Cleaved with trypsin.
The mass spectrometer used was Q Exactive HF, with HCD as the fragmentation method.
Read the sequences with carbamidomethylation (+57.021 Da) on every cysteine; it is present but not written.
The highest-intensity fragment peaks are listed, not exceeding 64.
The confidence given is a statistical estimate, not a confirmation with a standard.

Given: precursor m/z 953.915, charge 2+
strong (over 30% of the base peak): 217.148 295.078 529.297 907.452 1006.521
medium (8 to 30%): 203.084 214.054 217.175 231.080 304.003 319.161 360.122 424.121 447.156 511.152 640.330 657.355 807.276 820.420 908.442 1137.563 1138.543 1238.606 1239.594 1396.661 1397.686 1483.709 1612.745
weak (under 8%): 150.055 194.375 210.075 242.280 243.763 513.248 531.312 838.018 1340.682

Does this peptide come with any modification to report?
Yes - oxidation on M1 and oxidation on M2.

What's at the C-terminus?
It is lysine (K).

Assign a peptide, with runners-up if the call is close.
M(ox)M(ox)ESGTTMVSYQPLGDK
P(correct): 99%

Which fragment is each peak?
231.080	b2-CH4SO
295.078	b2
319.161	y3
360.122	b3-CH4SO
424.121	b3
447.156	b4-CH4SO
511.152	b4
529.297	y5
640.330	y6-NH3
657.355	y6
820.420	y7
907.452	y8
1006.521	y9
1137.563	y10
1238.606	y11
1483.709	y14
1612.745	y15

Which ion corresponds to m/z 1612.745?
Identity of m/z 1612.745: y15 - the last 15 residues (ESGTTMVSYQPLGDK), charge 1+.

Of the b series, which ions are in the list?
b2, b3 and b4.